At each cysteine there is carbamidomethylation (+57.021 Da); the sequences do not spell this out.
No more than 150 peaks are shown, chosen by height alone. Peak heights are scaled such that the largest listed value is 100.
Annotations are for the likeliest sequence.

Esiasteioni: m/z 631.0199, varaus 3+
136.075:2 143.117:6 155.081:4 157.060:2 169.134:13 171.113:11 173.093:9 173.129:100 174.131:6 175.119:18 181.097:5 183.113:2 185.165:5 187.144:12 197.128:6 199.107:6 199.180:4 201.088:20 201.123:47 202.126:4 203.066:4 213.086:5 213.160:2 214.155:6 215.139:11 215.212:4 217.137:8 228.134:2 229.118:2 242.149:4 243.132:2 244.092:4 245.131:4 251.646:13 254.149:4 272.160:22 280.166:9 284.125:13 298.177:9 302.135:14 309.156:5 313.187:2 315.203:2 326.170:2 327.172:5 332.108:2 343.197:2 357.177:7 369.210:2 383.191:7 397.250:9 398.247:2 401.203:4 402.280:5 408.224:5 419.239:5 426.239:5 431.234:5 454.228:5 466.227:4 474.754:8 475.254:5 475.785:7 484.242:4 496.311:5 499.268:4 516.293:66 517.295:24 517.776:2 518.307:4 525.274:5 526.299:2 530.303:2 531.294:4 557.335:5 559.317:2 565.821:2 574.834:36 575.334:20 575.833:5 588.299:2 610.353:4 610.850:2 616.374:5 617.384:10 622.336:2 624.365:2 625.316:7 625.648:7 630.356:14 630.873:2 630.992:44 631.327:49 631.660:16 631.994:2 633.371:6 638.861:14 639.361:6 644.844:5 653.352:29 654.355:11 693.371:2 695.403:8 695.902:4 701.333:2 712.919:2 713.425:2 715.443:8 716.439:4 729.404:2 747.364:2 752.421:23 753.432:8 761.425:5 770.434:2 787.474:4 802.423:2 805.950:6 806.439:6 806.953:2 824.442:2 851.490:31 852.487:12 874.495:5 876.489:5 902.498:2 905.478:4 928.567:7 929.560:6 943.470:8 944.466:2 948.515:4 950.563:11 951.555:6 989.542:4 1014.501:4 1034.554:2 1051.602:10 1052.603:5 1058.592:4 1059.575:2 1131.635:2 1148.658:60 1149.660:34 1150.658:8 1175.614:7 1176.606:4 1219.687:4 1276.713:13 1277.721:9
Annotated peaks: 175.119 (y1), 419.239 (y3), 516.293 (y4), 653.352 (y5), 752.421 (y6), 851.490 (y7), 950.563 (y8), 475.785 (y8++), 1051.602 (y9), 526.299 (y9++), 1148.658 (y10), 574.834 (y10++), 1219.687 (y11), 610.353 (y11++), 1276.713 (y12), 638.861 (y12++), 695.403 (y13++), 201.123 (b2), 272.160 (b3), 401.203 (b4), 499.268 (y4-NH3), 1131.635 (y10-NH3), 565.821 (y10-H2O++), 183.113 (b2-H2O), 254.149 (b3-H2O), 383.191 (b4-H2O), 484.242 (b5-H2O), 173.129 (a2), 143.117 (internal VA-CO), 171.113 (internal VA), 173.093 (internal AE-CO), 181.097 (internal PT-H2O), 187.144 (internal TL-CO), 197.128 (internal TL-H2O), 199.107 (internal PT), 201.088 (internal AE), 215.139 (internal TL), 280.166 (internal PTV-H2O), 284.125 (internal AET-H2O), 298.177 (internal PTV), 302.135 (internal AET), 343.197 (internal TLGA), 496.311 (internal PTVVV), 633.371 (internal PTVVVH), 174.131 (a2 13C), 202.126 (b2 13C), 517.295 (y4 13C), 575.334 (y10++ 13C), 575.833 (y10++ 13C2), 610.850 (y11++ 13C), 639.361 (y12++ 13C), 654.355 (y5 13C), 695.902 (y13++ 13C), 852.487 (y7 13C), 1052.603 (y9 13C), 1149.660 (y10 13C), 1150.658 (y10 13C2), 1277.721 (y12 13C)
Call: TVAETLGAPTVVVHPPFR [firm, 99%]
Elemental formula: C87H139N23O24; Calculated monoisotopic mass: 1890.0363 Da; Error: +0.8 ppm; Intensity explained: 63%; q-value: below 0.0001; Protein match: Xylose isomerase-like TIM barrel domain-containing protein (FRAAL0969, Q0RS30); Residues: 130-147; Species: Frankia alni; Residues whose order the peaks leave open: T1-V2, P16-F17
Apparently also in the isolation window: QIAFNSGLEGGVVVDKVR (3+, m/z 630.01): 242.149 (b2), 313.187 (b3), 402.280 (y3), 616.374 (y5), 715.443 (y6)

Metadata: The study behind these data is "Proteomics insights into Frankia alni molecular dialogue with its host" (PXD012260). In terms of species, the sample is from Frankia alni ACN14a. The sample: strain: ACN14a. Proteolytic enzyme: trypsin. Acquisition instrument: Q Exactive.